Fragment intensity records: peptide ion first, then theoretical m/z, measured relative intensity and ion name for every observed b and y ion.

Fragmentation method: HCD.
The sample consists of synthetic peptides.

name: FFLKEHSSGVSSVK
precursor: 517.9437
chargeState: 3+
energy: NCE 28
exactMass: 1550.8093
data:
  - [147.113, 0.27, "y1"]
  - [295.144, 0.14, "b2"]
  - [401.716, 0.08, "b6²⁺"]
  - [445.232, 0.13, "b7²⁺"]
  - [488.748, 0.05, "b8²⁺"]
  - [508.754, 0.15, "y10²⁺"]
  - [517.259, 1.00, "b9²⁺"]
  - [572.801, 0.10, "y11²⁺"]
  - [629.344, 0.79, "y12²⁺"]
  - [663.367, 0.18, "y7"]
  - [702.878, 0.21, "y13²⁺"]
  - [750.399, 0.07, "y8"]

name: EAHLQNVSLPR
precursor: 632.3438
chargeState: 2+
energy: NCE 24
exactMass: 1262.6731
data:
  - [175.119, 0.09, "y1"]
  - [272.172, 0.26, "y2"]
  - [338.146, 0.32, "b3"]
  - [385.256, 0.09, "y3"]
  - [451.230, 0.18, "b4"]
  - [472.288, 0.13, "y4"]
  - [532.304, 1.00, "y9²⁺"]
  - [567.823, 0.25, "y10²⁺"]
  - [571.356, 0.05, "y5"]
  - [579.289, 0.08, "b5"]
  - [685.399, 0.19, "y6"]
  - [693.331, 0.04, "b6"]
  - [792.400, 0.08, "b7"]
  - [813.458, 0.43, "y7"]
  - [926.542, 0.35, "y8"]
  - [992.516, 0.10, "b9"]

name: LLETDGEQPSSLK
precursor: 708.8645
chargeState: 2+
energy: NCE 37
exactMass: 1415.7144
data:
  - [147.113, 0.15, "y1"]
  - [227.175, 0.50, "b2"]
  - [260.197, 0.07, "y2"]
  - [347.229, 0.12, "y3"]
  - [356.218, 0.04, "b3"]
  - [434.261, 0.06, "y4"]
  - [531.314, 1.00, "y5"]
  - [659.372, 0.08, "y6"]
  - [788.415, 0.07, "y7"]
  - [845.436, 0.22, "y8"]
  - [960.463, 0.14, "y9"]
  - [1061.511, 0.19, "y10"]
  - [1190.554, 0.14, "y11"]
  - [1303.638, 0.04, "y12"]

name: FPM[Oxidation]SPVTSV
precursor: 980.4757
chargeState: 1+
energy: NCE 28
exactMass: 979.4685
data:
  - [306.166, 0.12, "y3"]
  - [392.164, 0.13, "b3"]
  - [479.196, 0.67, "b4"]
  - [502.287, 1.00, "y5"]
  - [576.249, 0.08, "b5"]
  - [589.319, 0.30, "y6"]
  - [675.317, 0.61, "b6"]
  - [736.355, 0.06, "y7"]
  - [776.365, 0.30, "b7"]
  - [833.407, 0.44, "y8"]
  - [863.397, 0.18, "b8"]

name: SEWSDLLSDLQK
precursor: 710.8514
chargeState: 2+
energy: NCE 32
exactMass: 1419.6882
data:
  - [147.113, 0.15, "y1"]
  - [217.082, 0.48, "b2"]
  - [275.171, 0.19, "y2"]
  - [388.255, 0.25, "y3"]
  - [403.161, 0.19, "b3"]
  - [490.193, 0.08, "b4"]
  - [503.282, 0.24, "y4"]
  - [590.314, 0.87, "y5"]
  - [602.814, 0.04, "y10²⁺"]
  - [605.220, 0.06, "b5"]
  - [703.398, 0.74, "y6"]
  - [718.304, 0.06, "b6"]
  - [816.483, 0.39, "y7"]
  - [831.388, 0.02, "b7"]
  - [931.509, 0.55, "y8"]
  - [1018.542, 1.00, "y9"]
  - [1204.621, 0.39, "y10"]